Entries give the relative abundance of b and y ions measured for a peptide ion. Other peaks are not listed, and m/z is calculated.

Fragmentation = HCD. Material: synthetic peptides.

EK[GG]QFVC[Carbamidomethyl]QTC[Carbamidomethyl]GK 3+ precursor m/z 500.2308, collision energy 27
147.113 ... 20 [y1];
204.134 ... 60 [y2];
364.165 ... 110 [y3];
372.188 ... 40 [b2];
373.695 ... 40 [b5^2+];
377.155 ... 170 [y6^2+];
426.689 ... 20 [y7^2+];
465.213 ... 260 [y4];
500.246 ... 140 [b3];
593.271 ... 290 [y5];
647.315 ... 230 [b4];
746.383 ... 80 [b5];
753.302 ... 1000 [y6];
852.370 ... 70 [y7]

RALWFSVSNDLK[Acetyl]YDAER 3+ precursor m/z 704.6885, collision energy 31
175.119 ... 170 [y1];
228.146 ... 10 [b2];
304.162 ... 40 [y2];
341.230 ... 110 [b3];
375.199 ... 310 [y3];
381.208 ... 40 [b6^2+];
412.201 ... 90 [y6^2+];
468.743 ... 20 [y7^2+];
474.259 ... 10 [b8^2+];
490.226 ... 300 [y4];
527.309 ... 200 [b4];
588.793 ... 60 [b10^2+];
653.289 ... 1000 [y5];
674.377 ... 250 [b5];
761.409 ... 320 [b6];
823.394 ... 820 [y6];
860.478 ... 300 [b7];
936.479 ... 290 [y7];
947.510 ... 120 [b8];
1051.505 ... 190 [y8];
1061.553 ... 70 [b9];
1165.548 ... 140 [y9];
1176.580 ... 440 [b10];
1252.580 ... 260 [y10];
1289.664 ... 210 [b11];
1351.649 ... 20 [y11];
1438.681 ... 20 [y12];
1459.769 ... 10 [b12]

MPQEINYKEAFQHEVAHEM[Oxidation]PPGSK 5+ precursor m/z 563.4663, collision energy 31
147.113 ... 310 [y1];
229.101 ... 60 [b2];
234.145 ... 83 [y2];
243.140 ... 107 [y5^2+];
291.166 ... 60 [y3];
381.179 ... 60 [y7^2+];
388.219 ... 226 [y4];
445.543 ... 143 [y12^3+];
449.708 ... 107 [y8^2+];
485.272 ... 750 [y5];
486.202 ... 107 [b4];
534.761 ... 190 [y10^2+];
537.252 ... 1000 [y14^3+];
539.589 ... 95 [b13^3+];
560.931 ... 83 [y15^3+];
567.268 ... 131 [b9^2+];
599.286 ... 322 [b5];
603.946 ... 238 [y16^3+];
632.307 ... 322 [y6];
639.305 ... 95 [b16^3+];
646.644 ... 107 [y17^3+];
667.812 ... 524 [y12^2+];
676.321 ... 107 [b11^2+];
684.991 ... 143 [b17^3+];
700.998 ... 119 [y18^3+];
731.841 ... 71 [y13^2+];
739.013 ... 107 [y19^3+];
761.350 ... 131 [y7];
776.707 ... 95 [y20^3+];
805.375 ... 143 [y14^2+];
808.880 ... 95 [b13^2+];
809.368 ... 131 [b20^3+];
819.722 ... 167 [y21^3+];
840.894 ... 119 [y15^2+];
862.408 ... 48 [y22^3+];
876.392 ... 48 [b7];
898.409 ... 71 [y8];
905.415 ... 214 [y16^2+];
922.935 ... 48 [b15^2+];
969.446 ... 155 [y9];
1050.994 ... 48 [y18^2+];
1068.514 ... 71 [y10];
1197.557 ... 36 [y11]

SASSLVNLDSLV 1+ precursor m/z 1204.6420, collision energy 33
159.076 ... 254 [b2];
231.170 ... 48 [y2];
246.108 ... 190 [b3];
333.140 ... 317 [b4];
446.225 ... 1000 [b5];
545.293 ... 556 [b6];
659.336 ... 206 [b7];
772.420 ... 540 [b8];
887.447 ... 48 [b9];
974.479 ... 79 [b10]

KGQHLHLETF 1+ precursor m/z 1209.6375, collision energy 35
166.086 ... 20 [y1];
267.134 ... 60 [y2];
314.182 ... 70 [b3];
451.241 ... 390 [b4];
564.325 ... 1000 [b5];
646.320 ... 520 [y5];
701.384 ... 890 [b6];
759.404 ... 120 [y6];
814.468 ... 850 [b7];
896.462 ... 140 [y7];
943.511 ... 530 [b8];
1044.558 ... 180 [b9];
1081.542 ... 80 [y9]

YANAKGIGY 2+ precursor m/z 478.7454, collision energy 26
182.081 ... 370 [y1];
235.108 ... 490 [b2];
239.103 ... 280 [y2];
349.151 ... 80 [b3];
361.695 ... 30 [y7^2+];
388.208 ... 80 [b8^2+];
397.214 ... 20 [y8^2+];
409.208 ... 20 [y4];
420.188 ... 40 [b4];
537.303 ... 130 [y5];
548.283 ... 20 [b5];
605.304 ... 40 [b6];
608.340 ... 190 [y6];
718.388 ... 200 [b7];
722.383 ... 1000 [y7];
775.410 ... 370 [b8];
793.420 ... 440 [y8]

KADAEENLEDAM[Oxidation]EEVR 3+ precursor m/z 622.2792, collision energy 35
175.119 ... 420 [y1];
200.139 ... 100 [b2];
274.187 ... 420 [y2];
315.166 ... 130 [b3];
322.648 ... 30 [b6^2+];
340.158 ... 100 [y5^2+];
375.676 ... 40 [y6^2+];
379.669 ... 50 [b7^2+];
386.203 ... 160 [b4];
403.230 ... 270 [y3];
433.190 ... 20 [y7^2+];
436.211 ... 40 [b8^2+];
515.246 ... 400 [b5];
532.273 ... 600 [y4];
558.246 ... 30 [b10^2+];
644.289 ... 440 [b6];
679.308 ... 330 [y5];
740.317 ... 80 [y12^2+];
750.345 ... 350 [y6];
758.332 ... 1000 [b7];
865.372 ... 640 [y7];
871.416 ... 320 [b8];
994.415 ... 290 [y8];
1000.458 ... 50 [b9];
1107.499 ... 30 [y9]

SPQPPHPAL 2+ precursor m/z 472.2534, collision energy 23
132.102 ... 30 [y1];
185.092 ... 120 [b2];
300.192 ... 210 [y3];
313.151 ... 110 [b3];
380.211 ... 50 [y7^2+];
406.706 ... 150 [b8^2+];
428.737 ... 270 [y8^2+];
437.251 ... 40 [y4];
534.303 ... 60 [y5];
631.356 ... 1000 [y6];
644.315 ... 150 [b6];
759.415 ... 140 [y7]

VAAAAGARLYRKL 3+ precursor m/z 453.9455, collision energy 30
132.102 ... 10 [y1];
171.113 ... 160 [b2];
242.150 ... 30 [b3];
488.806 ... 40 [y8^2+];
524.325 ... 100 [y9^2+];
559.843 ... 190 [y10^2+];
595.362 ... 1000 [y11^2+];
630.880 ... 800 [y12^2+]

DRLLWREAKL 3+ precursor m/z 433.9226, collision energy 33
132.102 ... 470 [y1];
260.197 ... 40 [y2];
272.135 ... 130 [b2];
331.234 ... 20 [y3];
385.219 ... 160 [b3];
401.732 ... 10 [y6^2+];
420.746 ... 200 [b6^2+];
458.274 ... 20 [y7^2+];
460.277 ... 10 [y4];
485.267 ... 520 [b7^2+];
498.303 ... 170 [b4];
514.816 ... 10 [y8^2+];
520.785 ... 430 [b8^2+];
584.833 ... 1000 [b9^2+];
684.383 ... 40 [b5];
802.457 ... 40 [y6];
915.541 ... 20 [y7]

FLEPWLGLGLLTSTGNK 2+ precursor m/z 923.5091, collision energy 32
147.113 ... 90 [y1];
261.156 ... 930 [y2];
318.177 ... 260 [y3];
390.202 ... 130 [b3];
419.225 ... 290 [y4];
487.255 ... 40 [b4];
506.257 ... 440 [y5];
607.305 ... 550 [y6];
673.334 ... 60 [b5];
680.385 ... 10 [y13^2+];
720.389 ... 390 [y7];
728.912 ... 150 [y14^2+];
786.419 ... 40 [b6];
833.473 ... 140 [y8];
843.440 ... 30 [b7];
890.494 ... 660 [y9];
1003.578 ... 190 [y10];
1060.600 ... 1000 [y11];
1173.684 ... 470 [y12];
1359.763 ... 110 [y13];
1456.816 ... 270 [y14];
1585.858 ... 20 [y15]